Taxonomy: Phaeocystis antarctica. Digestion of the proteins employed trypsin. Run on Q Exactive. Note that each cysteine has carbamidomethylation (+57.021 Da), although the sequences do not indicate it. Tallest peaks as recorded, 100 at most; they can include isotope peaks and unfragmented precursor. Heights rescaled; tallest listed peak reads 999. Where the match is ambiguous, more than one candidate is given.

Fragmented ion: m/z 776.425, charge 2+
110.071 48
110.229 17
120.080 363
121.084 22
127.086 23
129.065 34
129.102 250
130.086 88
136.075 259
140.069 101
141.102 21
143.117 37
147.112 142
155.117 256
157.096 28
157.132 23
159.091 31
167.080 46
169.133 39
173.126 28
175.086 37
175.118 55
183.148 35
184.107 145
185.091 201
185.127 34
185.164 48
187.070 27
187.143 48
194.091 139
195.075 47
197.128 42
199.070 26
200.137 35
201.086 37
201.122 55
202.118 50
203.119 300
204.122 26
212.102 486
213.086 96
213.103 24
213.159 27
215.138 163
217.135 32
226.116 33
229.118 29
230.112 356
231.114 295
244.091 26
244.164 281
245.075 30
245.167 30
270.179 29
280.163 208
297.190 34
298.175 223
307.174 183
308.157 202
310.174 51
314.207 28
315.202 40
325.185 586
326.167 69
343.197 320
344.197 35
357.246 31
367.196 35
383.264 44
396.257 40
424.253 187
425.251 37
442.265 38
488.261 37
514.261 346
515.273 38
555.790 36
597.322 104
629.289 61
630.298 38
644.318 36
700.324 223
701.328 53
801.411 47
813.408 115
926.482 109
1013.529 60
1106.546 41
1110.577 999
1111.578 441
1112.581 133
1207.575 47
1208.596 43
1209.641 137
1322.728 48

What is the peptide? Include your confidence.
{"QTIVPSLIADFGYK": 0.99}

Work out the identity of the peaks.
[(147.112, "y1"), (310.174, "y2"), (367.196, "y3"), (514.261, "y4"), (629.289, "y5"), (700.324, "y6"), (813.408, "y7"), (926.482, "y8"), (1013.529, "y9"), (1110.577, "y10"), (555.790, "y10 2+"), (1209.641, "y11"), (1322.728, "y12"), (230.112, "b2"), (343.197, "b3"), (442.265, "b4"), (129.102, "y1-H2O"), (130.086, "y1-NH3"), (212.102, "b2-H2O"), (213.086, "b2-NH3"), (325.185, "b3-H2O"), (326.167, "b3-NH3"), (424.253, "b4-H2O"), (202.118, "a2"), (315.202, "a3"), (157.096, "internal PS-CO"), (157.132, "internal IA-CO"), (167.080, "internal PS-H2O"), (169.133, "internal VP-CO"), (173.126, "internal SL-CO"), (185.091, "internal PS"), (185.127, "internal IA"), (185.164, "internal IV-CO"), (187.070, "internal AD"), (187.143, "internal TI-CO"), (197.128, "internal VP"), (201.122, "internal SL"), (213.159, "internal IV"), (215.138, "internal TI"), (280.163, "internal PSL-H2O"), (298.175, "internal PSL"), (314.207, "internal TIV"), (597.322, "internal PSLIAD"), (120.080, "Imm-F"), (136.075, "Imm-Y"), (121.084, "Imm-F isotope"), (213.103, "b2-H2O isotope"), (344.197, "b3 isotope"), (630.298, "y5 isotope"), (701.328, "y6 isotope"), (1111.578, "y10 isotope"), (1112.581, "y10 2nd isotope")]

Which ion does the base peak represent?
The annotation at m/z 1110.577 is y10, which stands for the last 10 residues (PSLIADFGYK), charge 1+.

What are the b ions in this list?
b2, b3 and b4.